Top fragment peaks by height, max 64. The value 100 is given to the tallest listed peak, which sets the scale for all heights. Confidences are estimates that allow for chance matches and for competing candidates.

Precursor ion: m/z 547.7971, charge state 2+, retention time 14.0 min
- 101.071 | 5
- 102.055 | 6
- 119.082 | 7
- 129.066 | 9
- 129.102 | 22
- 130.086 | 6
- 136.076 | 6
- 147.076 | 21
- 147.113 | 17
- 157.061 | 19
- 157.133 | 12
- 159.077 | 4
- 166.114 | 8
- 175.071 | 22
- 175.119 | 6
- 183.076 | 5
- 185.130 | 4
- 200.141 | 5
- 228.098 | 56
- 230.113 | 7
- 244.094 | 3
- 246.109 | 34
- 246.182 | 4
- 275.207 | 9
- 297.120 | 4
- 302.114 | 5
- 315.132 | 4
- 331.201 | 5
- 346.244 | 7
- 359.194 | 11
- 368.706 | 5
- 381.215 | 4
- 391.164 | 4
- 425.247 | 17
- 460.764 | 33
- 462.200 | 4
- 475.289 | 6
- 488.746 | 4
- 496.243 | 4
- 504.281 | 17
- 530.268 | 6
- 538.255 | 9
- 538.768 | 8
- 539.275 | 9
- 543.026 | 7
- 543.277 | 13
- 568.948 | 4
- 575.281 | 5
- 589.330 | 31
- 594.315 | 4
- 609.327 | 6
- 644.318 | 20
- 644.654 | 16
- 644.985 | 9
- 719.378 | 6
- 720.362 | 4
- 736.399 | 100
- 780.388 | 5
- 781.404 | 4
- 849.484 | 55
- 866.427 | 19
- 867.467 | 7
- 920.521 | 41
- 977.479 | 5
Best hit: SSALFNEAKK
ID confidence: 99%
Mass error: +2.6 ppm | Explained intensity: 71% | Cleavages seen: 9 of 9 | Protein: Glutamate-1-semialdehyde 2,1-aminomutase (hemL, F0RBQ2) | Protein positions: 6-15 | Stretches of unproven order: none
Explained peaks:
736.40 → y6+
228.10 → b3-H2O+
849.48 → y7+
920.52 → y8+
246.11 → b3+
460.76 → y8++
589.33 → y5+
129.10 → y1-H2O+
175.07 → b2+
147.08 → a2+
157.06 → b2-H2O+
504.28 → y9++
147.11 → y1+
425.25 → y7++
157.13 → AL-CO internal
359.19 → b4+
275.21 → y2+
346.24 → y3+
130.09 → y1-NH3+
475.29 → y4+
102.06 → immonium E
719.38 → y6-NH3+
368.71 → y6++
200.14 → AK internal
462.20 → FNEA internal
391.16 → FNE internal
315.13 → NEA internal
159.08 → SA internal
185.13 → AL internal
297.12 → NEA-H2O internal
244.09 → NE internal
Apparently also in the isolation window: TQEQLDAYK (2+, m/z 548.27): b2+ 230.11, y3+ 381.22, y4+ 496.24, y5+ 609.33, y7+ 866.43

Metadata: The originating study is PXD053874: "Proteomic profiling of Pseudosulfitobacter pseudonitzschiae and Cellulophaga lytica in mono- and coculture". Organisms in this study: Cellulophaga lytica and Pseudosulfitobacter pseudonitzschiae. Proteolysis was carried out with trypsin. Acquisition details: instrument Orbitrap Exploris 480, fragmentation HCD.